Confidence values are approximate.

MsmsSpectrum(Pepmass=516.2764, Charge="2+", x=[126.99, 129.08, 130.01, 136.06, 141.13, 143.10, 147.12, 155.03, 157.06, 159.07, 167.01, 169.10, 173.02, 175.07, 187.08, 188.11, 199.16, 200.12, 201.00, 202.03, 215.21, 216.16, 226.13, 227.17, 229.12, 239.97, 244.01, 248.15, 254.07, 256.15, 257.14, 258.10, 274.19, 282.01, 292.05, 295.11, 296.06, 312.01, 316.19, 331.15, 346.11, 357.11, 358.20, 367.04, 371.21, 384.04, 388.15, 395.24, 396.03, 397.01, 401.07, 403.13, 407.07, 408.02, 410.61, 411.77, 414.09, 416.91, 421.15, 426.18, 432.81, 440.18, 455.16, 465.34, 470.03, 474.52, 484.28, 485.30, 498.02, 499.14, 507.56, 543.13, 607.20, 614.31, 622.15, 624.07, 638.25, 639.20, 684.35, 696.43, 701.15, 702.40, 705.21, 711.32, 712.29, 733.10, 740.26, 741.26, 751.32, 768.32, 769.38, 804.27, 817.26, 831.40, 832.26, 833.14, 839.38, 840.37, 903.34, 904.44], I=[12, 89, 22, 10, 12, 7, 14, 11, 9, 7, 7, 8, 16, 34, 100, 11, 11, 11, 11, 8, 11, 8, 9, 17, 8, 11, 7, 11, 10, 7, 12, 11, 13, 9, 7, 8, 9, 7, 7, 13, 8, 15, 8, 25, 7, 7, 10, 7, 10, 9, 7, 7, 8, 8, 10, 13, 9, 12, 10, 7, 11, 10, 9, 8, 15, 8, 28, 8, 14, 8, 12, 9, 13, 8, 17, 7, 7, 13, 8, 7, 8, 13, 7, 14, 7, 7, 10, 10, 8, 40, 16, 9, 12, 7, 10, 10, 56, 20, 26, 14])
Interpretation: KAGPAWM[Oxidation]VR (99%)
Modified residues: oxidation on M7 | Molecular formula: C46H74N14O11S | Theoretical neutral mass: 1030.5382 Da | Explained intensity: 20% | Backbone bonds with an ion: 7 of 8 | Source protein: Microtubule-associated protein 6 (Map6, Q63560) | Protein positions: 422-430 | Organism: Rattus norvegicus | Residues whose order the peaks leave open: P4-A5
Identified fragments:
b8-H2O 839.38
y1 175.07
y8 903.34
y8 M+1 904.44
y2 274.19
y4 607.20
b3 257.14
b2 200.12
b3-NH3 239.97
y3 421.15
y7 832.26
b7-NH3 741.26
b7-H2O 740.26
y1-H2O 157.06
a3 229.12
y2-H2O 256.15
y3-H2O 403.13
W immonium 159.07

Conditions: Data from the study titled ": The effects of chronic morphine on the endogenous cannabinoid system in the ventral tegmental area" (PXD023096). organism=Rattus norvegicus. Experimental condition: strain: Sprague Dawley; material: ventral tegmental area tissue; extract: RIPA lysate, SDS-PAGE in-gel trypsin digest. Data were collected on Orbitrap Fusion Lumos. MS2 resolution: low (0.5 m/z tolerance).